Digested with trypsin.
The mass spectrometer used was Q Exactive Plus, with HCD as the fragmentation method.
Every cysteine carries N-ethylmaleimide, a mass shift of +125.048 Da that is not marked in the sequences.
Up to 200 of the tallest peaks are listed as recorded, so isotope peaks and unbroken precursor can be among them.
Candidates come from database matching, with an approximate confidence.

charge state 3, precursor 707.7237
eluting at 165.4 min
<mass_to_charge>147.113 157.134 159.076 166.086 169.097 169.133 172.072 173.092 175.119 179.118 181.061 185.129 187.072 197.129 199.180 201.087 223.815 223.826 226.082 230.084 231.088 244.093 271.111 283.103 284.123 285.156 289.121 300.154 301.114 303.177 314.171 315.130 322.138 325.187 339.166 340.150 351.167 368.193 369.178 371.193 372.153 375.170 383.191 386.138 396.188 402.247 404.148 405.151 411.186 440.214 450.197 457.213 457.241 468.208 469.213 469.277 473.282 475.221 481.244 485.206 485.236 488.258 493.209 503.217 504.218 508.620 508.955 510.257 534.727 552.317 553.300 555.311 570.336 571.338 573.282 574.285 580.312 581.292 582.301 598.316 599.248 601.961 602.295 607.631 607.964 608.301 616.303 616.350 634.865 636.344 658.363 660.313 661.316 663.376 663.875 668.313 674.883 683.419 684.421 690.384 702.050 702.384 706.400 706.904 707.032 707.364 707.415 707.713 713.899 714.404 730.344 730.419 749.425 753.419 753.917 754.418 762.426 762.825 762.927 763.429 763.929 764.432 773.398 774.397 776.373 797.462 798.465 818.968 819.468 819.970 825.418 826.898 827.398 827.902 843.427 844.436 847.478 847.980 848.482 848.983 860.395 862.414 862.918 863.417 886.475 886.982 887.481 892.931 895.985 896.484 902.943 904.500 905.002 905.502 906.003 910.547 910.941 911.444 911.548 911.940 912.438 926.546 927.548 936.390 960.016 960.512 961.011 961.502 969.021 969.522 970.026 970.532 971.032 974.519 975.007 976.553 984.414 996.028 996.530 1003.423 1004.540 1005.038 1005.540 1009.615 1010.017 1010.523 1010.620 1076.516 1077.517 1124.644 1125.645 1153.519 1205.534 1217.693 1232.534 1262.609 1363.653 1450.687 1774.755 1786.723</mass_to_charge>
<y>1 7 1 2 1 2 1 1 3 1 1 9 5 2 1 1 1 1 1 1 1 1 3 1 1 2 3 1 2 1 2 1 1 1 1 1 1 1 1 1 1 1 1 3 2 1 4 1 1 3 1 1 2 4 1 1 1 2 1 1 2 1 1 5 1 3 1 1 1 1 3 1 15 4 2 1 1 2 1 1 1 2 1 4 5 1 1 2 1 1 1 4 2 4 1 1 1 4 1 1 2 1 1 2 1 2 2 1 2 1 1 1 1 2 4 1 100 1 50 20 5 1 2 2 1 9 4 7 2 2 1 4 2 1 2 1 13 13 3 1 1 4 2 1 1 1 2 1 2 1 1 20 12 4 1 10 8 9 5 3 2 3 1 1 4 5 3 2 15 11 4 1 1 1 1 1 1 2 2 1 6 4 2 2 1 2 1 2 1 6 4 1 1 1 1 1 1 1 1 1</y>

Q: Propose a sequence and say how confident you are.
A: LAENGLPTGWRPVGSLNLAR, 0.99

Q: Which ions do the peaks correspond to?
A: 157.134: a2, 159.076: internal-TG, 169.133: internal-PV-CO, 172.072: internal-NG, 173.092: internal-AE-CO, 175.119: y1, 185.129: b2, 197.129: internal-PV, 201.087: internal-AE, 226.082: internal-EN-H2O, 244.093: internal-EN, 283.103: internal-ENG-H2O, 285.156: internal-NGL, 301.114: internal-ENG, 314.171: b3, 315.130: internal-AEN, 372.153: internal-AENG, 411.186: b4-NH3, 457.241: a5, 468.208: b5-NH3, 469.213: b5-NH3 M+1, 473.282: y4, 485.236: b5, 580.312: b6-H2O, 581.292: b6-NH3, 582.301: b6-NH3 M+1, 598.316: b6, 634.865: y11++, 663.376: y12++, 663.875: y12++ M+1, 702.050: precursor-NH3+++, 702.384: precursor-NH3+++ M+1, 713.899: y13++, 714.404: y13++ M+1, 730.419: y7, 753.419: y14-H2O++, 753.917: y14-NH3++, 754.418: y14-NH3++ M+1, 762.426: y14++, 762.927: y14++ M+1, 763.429: y14++ M+2, 763.929: y14++ M+3, 818.968: y15++, 819.468: y15++ M+1, 819.970: y15++ M+2, 847.478: y16++, 847.980: y16++ M+1, 848.482: y16++ M+2, 848.983: y16++ M+3, 895.985: y17-NH3++, 896.484: y17-NH3++ M+1, 904.500: y17++, 905.002: y17++ M+1, 905.502: y17++ M+2, 906.003: y17++ M+3, 926.546: y9, 927.548: y9 M+1, 960.016: y18-H2O++, 960.512: y18-NH3++, 961.011: y18-NH3++ M+1, 969.021: y18++, 969.522: y18++ M+1, 970.026: y18++ M+2, 970.532: y18++ M+3, 996.028: y19-NH3++, 996.530: y19-NH3++ M+1, 1004.540: y19++, 1005.038: y19++ M+1, 1005.540: y19++ M+2

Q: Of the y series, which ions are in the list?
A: y1, y4, y7, y9, y11, y12, y13, y14, y15, y16, y17, y18 and y19.

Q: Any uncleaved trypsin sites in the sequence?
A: Zero.

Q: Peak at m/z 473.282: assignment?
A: You are looking at y4 at m/z 473.282, which corresponds to the last 4 residues (NLAR), charge 1+.

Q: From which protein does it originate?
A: RE39339p (Pdpr, Q8MQN6), residues 139 to 158.